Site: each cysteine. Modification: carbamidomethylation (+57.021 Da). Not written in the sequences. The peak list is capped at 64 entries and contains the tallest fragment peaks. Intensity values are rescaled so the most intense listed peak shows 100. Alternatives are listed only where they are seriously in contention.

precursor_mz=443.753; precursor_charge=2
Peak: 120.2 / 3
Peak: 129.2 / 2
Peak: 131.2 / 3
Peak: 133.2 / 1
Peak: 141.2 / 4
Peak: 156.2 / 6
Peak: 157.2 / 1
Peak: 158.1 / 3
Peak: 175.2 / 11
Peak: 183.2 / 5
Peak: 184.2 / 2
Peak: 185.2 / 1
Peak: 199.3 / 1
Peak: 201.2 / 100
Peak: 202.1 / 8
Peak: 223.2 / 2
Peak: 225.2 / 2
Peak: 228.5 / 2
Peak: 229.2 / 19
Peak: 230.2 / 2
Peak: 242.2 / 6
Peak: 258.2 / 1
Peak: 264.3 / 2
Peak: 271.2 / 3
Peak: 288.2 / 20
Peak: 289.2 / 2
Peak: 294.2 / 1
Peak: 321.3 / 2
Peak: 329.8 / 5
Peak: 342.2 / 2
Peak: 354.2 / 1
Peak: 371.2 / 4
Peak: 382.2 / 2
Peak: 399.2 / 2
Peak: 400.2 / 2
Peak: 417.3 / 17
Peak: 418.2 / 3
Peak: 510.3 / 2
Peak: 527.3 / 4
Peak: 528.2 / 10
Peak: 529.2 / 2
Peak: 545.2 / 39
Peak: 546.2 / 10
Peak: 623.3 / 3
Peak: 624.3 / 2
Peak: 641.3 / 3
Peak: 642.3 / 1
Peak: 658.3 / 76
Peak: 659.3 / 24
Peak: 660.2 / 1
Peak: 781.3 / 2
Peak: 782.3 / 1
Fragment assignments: y1-17 158.1, y1 175.2, a2 201.2, b2 229.2, y2-17 271.2, y2 288.2, y5^2 329.8, y3 417.3, y3+i 418.2, y4-18 527.3, y4-17 528.2, y4-17+i 529.2, y4 545.2, y4+i 546.2, y5-17 641.3, y5-17+i 642.3, y5 658.3, y5+i 659.3
Potential peptides:
* DILQELR	98%
Mods: none | Elemental formula: C38H67N11O13 | Explained intensity: 81% | Backbone bonds with an ion: 5 of 6 | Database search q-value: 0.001 | Neutral mass: 885.491 Da

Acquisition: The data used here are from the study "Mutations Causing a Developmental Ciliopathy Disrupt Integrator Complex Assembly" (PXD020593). Organisms in this study: Drosophila melanogaster and Homo sapiens. Digest: trypsin. Mass spectrometer: Orbitrap Fusion. MS2 resolution: low (0.5 m/z tolerance).